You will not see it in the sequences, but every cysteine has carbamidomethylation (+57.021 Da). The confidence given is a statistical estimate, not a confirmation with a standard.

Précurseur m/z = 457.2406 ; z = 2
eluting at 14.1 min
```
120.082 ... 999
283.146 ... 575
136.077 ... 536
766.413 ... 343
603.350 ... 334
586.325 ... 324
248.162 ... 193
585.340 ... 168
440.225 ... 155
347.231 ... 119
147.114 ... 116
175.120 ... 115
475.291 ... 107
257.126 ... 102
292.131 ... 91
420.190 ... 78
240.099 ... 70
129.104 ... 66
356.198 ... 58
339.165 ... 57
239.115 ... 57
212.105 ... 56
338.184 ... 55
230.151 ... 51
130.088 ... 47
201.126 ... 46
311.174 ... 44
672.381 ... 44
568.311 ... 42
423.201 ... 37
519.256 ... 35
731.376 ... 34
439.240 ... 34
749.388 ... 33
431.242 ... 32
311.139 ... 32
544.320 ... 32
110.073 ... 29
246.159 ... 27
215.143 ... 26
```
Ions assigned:
147.114 → y1
248.162 → y2
347.231 → y3
475.291 → y4
603.350 → y5
766.413 → y6
311.139 → b2
129.104 → y1-H2O
130.088 → y1-NH3
230.151 → y2-H2O
585.340 → y5-H2O
586.325 → y5-NH3
749.388 → y6-NH3
283.146 → a2
201.126 → int(VT)
257.126 → int(QQ)
292.131 → int(YQ)
356.198 → int(QQV)
420.190 → int(YQQ)
519.256 → int(YQQV)
120.082 → Imm-F
136.077 → Imm-Y
Rank 1: FYQQVTK [firm]
Precursor mass error: -4.2 ppm
Backbone bonds with an ion: 6 of 6
Source protein: Protein transport protein Sec16A (SEC16A, O15027)
Residues whose order the peaks leave open: none

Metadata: Sampled organism(s): Homo sapiens. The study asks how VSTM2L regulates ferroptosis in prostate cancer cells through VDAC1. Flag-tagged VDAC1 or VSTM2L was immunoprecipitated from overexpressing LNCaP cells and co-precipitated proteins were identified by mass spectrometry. The peptides result from digestion with trypsin. These are HCD spectra acquired on Q Exactive HF.